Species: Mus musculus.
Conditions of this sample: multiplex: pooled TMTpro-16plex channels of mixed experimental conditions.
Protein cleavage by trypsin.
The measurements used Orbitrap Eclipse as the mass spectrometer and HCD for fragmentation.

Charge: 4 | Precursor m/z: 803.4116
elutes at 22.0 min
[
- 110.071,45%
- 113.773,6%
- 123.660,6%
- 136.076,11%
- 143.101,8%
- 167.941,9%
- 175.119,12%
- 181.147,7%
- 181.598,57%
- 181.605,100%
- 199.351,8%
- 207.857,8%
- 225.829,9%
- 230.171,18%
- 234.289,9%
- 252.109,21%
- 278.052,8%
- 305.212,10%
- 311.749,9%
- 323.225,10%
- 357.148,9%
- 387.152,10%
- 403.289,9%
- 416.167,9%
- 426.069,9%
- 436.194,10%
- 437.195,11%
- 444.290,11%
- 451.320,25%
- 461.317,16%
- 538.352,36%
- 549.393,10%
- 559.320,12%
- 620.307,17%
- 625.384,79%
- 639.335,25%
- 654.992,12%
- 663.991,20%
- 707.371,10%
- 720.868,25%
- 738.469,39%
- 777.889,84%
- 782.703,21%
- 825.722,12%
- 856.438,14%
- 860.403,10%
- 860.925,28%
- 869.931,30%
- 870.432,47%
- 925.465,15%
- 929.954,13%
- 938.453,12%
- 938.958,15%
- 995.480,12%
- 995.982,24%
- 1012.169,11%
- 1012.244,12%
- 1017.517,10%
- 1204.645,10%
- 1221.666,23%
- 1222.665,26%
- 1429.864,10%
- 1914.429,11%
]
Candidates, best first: {"[TMTpro]-RPPGLEYC[Carbamidomethyl]YNPSHNPEEQLSSK[TMTpro]": "99%"}
Mods: a TMTpro tag on the N-terminus, carbamidomethylation on C8 and a TMTpro tag on K22
Elemental formula: C128[13C]14H218N34[15N]4O44S
Calculated mass: 3209.6061 Da
Precursor mass error: +3.5 ppm
Bonds covered: 12 of 21
From protein: Fibroblast growth factor receptor 1 (Fgfr1, P16092)
Protein positions: 577-598
Protein's organism: Mus musculus
Neutral mass: 3209.617 Da
Peak identities:
| m/z | ion |
|---|---|
| 777.889 | b10++ |
| 625.384 | y3 |
| 870.432 | b12++ M+1 |
| 110.071 | immonium H |
| 738.469 | y4 |
| 538.352 | y2 |
| 869.931 | b12++ |
| 860.925 | b12-H2O++ |
| 1222.665 | y8 M+1 |
| 720.868 | b9++ |
| 451.320 | y1 |
| 639.335 | b8++ |
| 995.982 | b14++ M+1 |
| 1221.666 | y8 |
| 252.109 | internal HN |
| 663.991 | b14+++ |
| 461.317 | b1 |
| 938.958 | b13++ M+1 |
| 929.954 | b13-NH3++ |
| 995.480 | b14++ |
| 938.453 | b13++ |
| 559.320 | b7++ |
| 136.076 | immonium Y |
| 387.152 | internal EEQ |
| 436.194 | internal NPSH |
| 1204.645 | y8-NH3 |
| 305.212 | tag ion |